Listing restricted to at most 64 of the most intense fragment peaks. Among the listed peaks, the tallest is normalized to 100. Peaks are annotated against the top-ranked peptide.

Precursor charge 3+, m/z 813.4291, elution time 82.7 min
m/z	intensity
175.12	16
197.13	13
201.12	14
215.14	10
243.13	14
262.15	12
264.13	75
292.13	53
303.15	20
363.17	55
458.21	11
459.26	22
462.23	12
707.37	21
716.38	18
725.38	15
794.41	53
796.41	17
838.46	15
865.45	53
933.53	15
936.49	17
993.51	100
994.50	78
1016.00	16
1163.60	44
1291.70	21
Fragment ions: 175.12 (y1); 262.15 (y2); 707.37 (y6); 794.41 (y7); 865.45 (y8); 936.49 (y9); 993.51 (y10); 1163.60 (y12); 292.13 (b2); 363.17 (b3); 462.23 (b4); 264.13 (a2); 197.13 (int(TL-H2O)); 215.14 (int(TL))
Putative IDs:
#1 [+57.0215]-SFAVGTLAETIQGLGAASAQFVSR | speculative
Precursor neutral mass: 2437.265 Da

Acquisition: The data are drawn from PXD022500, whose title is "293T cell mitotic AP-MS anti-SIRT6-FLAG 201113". Organism: Homo sapiens. Recorded for this sample: strain: HEK293T; material: cells; treatment: paclitaxel (mitotic arrest); time: mitosis; medium: DMEM with 10% fetal bovine serum; extract: anti-FLAG immunoprecipitation, in-gel digest. Proteins were cut into peptides with trypsin. Fragmentation by HCD; spectra measured on Q Exactive HF.